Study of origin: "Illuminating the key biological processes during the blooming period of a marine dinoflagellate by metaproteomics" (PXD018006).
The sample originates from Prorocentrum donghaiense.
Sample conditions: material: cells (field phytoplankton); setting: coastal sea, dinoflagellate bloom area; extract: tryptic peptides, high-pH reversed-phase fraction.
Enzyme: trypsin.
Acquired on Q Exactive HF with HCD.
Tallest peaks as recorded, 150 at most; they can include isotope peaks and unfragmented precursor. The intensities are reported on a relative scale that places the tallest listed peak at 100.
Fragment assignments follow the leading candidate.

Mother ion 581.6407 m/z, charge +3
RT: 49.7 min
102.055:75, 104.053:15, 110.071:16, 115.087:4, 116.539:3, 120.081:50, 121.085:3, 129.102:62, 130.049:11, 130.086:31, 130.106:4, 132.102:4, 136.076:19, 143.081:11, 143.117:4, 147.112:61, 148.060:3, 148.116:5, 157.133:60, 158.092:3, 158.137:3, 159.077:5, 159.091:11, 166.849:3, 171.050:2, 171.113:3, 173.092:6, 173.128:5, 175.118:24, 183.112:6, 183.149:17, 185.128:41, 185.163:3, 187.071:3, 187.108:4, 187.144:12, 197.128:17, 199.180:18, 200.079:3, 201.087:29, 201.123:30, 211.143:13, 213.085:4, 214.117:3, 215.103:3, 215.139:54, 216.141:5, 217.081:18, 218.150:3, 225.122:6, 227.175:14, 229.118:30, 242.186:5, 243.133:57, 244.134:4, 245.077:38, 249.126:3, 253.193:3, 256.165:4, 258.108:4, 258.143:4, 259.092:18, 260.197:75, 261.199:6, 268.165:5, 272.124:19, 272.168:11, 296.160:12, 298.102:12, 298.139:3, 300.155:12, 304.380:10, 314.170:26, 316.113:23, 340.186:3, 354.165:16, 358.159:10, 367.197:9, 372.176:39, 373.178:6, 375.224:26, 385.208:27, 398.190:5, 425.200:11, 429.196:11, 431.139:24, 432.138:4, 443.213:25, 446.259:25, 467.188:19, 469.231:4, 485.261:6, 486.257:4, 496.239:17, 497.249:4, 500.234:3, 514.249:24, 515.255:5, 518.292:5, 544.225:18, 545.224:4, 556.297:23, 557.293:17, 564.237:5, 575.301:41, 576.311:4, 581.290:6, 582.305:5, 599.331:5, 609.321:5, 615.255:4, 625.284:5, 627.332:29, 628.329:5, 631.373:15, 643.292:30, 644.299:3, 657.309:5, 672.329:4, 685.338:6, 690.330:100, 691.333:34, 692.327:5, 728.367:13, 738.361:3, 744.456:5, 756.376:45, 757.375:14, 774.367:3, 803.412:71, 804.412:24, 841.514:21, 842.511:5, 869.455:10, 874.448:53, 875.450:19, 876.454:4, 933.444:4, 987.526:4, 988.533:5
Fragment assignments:
ion	m/z
y1	147.112
y2	260.197
y3	375.224
y4	446.259
y5	575.301
y6	690.330
y7	803.412
y8	874.448
y9	987.526
b2	243.133
b3	372.176
b4	485.261
b5	556.297
b6	627.332
b7	756.376
b8	869.455
y1-H2O	129.102
y1-NH3	130.086
y2-H2O	242.186
y5-H2O	557.293
b2-H2O	225.122
b3-H2O	354.165
b6-H2O	609.321
b7-H2O	738.361
a2	215.139
int. AA-CO	115.087
int. AA	143.081
int. LA-CO	157.133
int. AD-CO	159.077
int. AE-CO	173.092
int. LA	185.128
int. AD	187.071
int. AE	201.087
int. LD-CO	201.123
int. DE-CO	217.081
int. LD	229.118
int. DE	245.077
int. LAA	256.165
int. EE	259.092
int. AAE	272.124
int. ELA-H2O	296.160
int. DEA-H2O	298.102
int. ALD	300.155
int. ELA	314.170
int. DEA	316.113
int. LDE	358.159
int. ELAA	385.208
int. ALDE	429.196
int. DEAD	431.139
int. EELA	443.213
imm. E	102.055
y1-H2O isotope	130.106
y1 isotope	148.116
int. LA-CO isotope	158.137
a2 isotope	216.141
y2 isotope	261.199
b3 isotope	373.178
int. DEAD isotope	432.138
y6 isotope	691.333
b7 isotope	757.375
y7 isotope	804.412
y8 isotope	875.450
y8 2nd isotope	876.454
Top candidate: IEELAAELALDEADLK (0.99)
Elemental formula: C76H127N17O29
Calculated mass: 1741.8986 Da
Mass error: +1.0 ppm
Intensity explained: 71%
Bond coverage: 14 of 15
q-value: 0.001
Precursor neutral mass: 1741.900 Da
Stretches of unproven order: I1-E2